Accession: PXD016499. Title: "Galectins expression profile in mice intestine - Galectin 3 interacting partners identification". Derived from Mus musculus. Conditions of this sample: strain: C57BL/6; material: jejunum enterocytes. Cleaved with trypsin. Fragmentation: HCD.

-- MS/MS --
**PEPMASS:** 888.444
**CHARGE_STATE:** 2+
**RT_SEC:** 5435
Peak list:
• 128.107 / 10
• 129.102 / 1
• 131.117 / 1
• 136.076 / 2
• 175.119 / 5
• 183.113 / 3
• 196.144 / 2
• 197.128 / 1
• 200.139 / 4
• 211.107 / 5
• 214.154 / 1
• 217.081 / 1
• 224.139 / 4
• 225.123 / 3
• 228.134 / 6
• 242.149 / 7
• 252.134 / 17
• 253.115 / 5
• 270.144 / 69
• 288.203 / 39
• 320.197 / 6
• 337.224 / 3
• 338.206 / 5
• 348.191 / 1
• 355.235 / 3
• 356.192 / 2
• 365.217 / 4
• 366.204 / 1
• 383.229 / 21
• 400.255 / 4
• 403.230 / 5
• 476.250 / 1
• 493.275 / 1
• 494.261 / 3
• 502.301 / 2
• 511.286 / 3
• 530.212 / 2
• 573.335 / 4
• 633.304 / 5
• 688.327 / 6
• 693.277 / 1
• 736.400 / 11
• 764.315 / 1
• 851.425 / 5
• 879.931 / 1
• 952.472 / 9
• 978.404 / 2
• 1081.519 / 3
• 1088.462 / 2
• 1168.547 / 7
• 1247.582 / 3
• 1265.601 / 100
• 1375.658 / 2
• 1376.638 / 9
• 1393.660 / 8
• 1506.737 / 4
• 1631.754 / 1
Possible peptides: no reliable match